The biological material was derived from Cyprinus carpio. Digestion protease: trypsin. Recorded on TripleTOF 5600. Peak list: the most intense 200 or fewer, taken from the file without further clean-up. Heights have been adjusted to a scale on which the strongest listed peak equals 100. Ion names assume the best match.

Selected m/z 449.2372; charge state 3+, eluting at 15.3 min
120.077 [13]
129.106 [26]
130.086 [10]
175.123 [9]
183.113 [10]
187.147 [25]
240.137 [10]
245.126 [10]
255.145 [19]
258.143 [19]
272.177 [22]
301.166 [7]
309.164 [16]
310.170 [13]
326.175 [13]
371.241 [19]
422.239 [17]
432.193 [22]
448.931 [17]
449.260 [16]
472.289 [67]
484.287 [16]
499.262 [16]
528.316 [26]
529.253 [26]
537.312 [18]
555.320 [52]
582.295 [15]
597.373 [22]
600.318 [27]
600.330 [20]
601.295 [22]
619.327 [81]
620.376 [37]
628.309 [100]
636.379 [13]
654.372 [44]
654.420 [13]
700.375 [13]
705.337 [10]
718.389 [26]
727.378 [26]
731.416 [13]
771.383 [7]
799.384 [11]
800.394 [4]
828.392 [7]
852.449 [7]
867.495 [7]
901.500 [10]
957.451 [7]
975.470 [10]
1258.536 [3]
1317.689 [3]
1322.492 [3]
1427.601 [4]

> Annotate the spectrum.
175.12,y(1)
272.18,y(2)
371.24,y(3)
472.29,y(4)
619.33,y(5)
718.39,y(6)
628.31,b(5)
727.38,b(6)
975.47,b(8)
255.15,y(2)-NH3
301.17,y(5)-H2O++
700.38,y(6)-H2O
957.45,b(8)-H2O
529.25,b(9)-NH3++
600.32,a(5)

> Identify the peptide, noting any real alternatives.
{"KC[Carbamidomethyl]EPIVM[Oxidation]TVPR": "high"}